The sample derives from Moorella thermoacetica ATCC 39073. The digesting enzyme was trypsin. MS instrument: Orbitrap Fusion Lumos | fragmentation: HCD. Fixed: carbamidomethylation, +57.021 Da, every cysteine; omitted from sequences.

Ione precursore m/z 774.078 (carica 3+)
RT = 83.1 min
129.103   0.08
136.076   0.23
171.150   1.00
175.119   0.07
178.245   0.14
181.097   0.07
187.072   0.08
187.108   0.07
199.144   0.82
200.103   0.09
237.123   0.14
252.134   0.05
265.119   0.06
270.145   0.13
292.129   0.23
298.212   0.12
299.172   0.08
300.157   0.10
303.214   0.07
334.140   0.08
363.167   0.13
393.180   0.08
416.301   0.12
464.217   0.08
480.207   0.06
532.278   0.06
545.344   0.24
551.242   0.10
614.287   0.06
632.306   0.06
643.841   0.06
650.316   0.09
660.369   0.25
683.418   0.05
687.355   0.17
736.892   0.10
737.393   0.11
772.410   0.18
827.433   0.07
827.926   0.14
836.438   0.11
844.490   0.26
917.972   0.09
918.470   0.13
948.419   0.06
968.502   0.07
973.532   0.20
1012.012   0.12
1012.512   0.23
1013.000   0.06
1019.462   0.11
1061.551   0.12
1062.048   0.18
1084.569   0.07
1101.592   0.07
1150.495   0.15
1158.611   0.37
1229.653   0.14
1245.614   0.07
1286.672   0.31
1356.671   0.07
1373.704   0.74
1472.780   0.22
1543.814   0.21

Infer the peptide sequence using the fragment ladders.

From precursor m/z 774.078 and charge 3+, the neutral mass comes to 2319.212 Da.

With water plus a proton (19.018) as the starting point, the y ladder from the C-terminus reads:
y2 303.214: +284.196 = possibly K + R (order not shown)
y3 416.301: +113.087 = L/I
y4 545.344: +129.043 = E
y5 660.369: +115.025 = D
y7 844.490: +184.121 = possibly A + L/I (order not shown)
y8 973.532: +129.042 = E
y9 1101.592: +128.060 = Q
y10 1158.611: +57.019 = G
y11 1229.653: +71.042 = A
y12 1286.672: +57.019 = G
y13 1373.704: +87.032 = S
y14 1472.780: +99.076 = V
y15 1543.814: +71.034 = A
Spacing between the final y ion and MH+: 776.41 = an unassigned stretch

b series, N-terminal residue first, counted from a proton (1.007):
b2 199.144: +198.137 = a mass that would fit V + V
b3 298.212: +99.068 = V

Given the precursor mass, the b ion at 298.212 and the y ion at 1543.814 break bonds that are 479.20 apart: an unassigned stretch

What the steps support is <198.137>V<479.20>AVSGAGQE<184.121>DEL<284.196>; they leave the rest open. Leu and Ile weigh the same, so both are written L.

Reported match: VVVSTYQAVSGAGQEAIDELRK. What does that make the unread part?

VV weighs 198.137, for the gap of 198.137.
STYQ weighs 479.202, for the gap of 479.20.
AI weighs 184.121, for the gap of 184.121.
RK weighs 284.196, for the gap of 284.196.
Peptide mass: 2319.207 Da (calculated).

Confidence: 99%
Labelled peaks: 303.214 [y2] | 416.301 [y3] | 545.344 [y4] | 660.369 [y5] | 844.490 [y7] | 973.532 [y8] | 1101.592 [y9] | 1158.611 [y10] | 1229.653 [y11] | 1286.672 [y12] | 643.841 [y12^2] | 1373.704 [y13] | 687.355 [y13^2] | 1472.780 [y14] | 736.892 [y14^2] | 1543.814 [y15] | 772.410 [y15^2] | 836.438 [y16^2] | 917.972 [y17^2] | 968.502 [y18^2] | 1012.012 [y19^2] | 1061.551 [y20^2] | 199.144 [b2] | 298.212 [b3] | 129.103 [y1-18] | 1084.569 [y9-17] | 1356.671 [y13-17] | 827.433 [y16-18^2] | 827.926 [y16-17^2] | 171.150 [a2] | 187.108 [internal VS] | 200.103 [internal QA] | 237.123 [internal TY-28] | 265.119 [internal TY] | 292.129 [internal YQ] | 299.172 [internal QAV] | 363.167 [internal YQA] | 393.180 [internal TYQ] | 464.217 [internal TYQA] | 480.207 [internal STYQ] | 136.076 [Y immonium] | 737.393 [y14^2 isotope] | 918.470 [y17^2 isotope] | 1012.512 [y19^2 isotope] | 1062.048 [y20^2 isotope]
Likely co-fragmented peptide: DALVMAQQAADEMR, 2+, precursor 774.86. Ions: 175.119 [y1] | 187.072 [b2] | 300.157 [b3] | 948.419 [y8] | 1019.462 [y9] | 1150.495 [y10]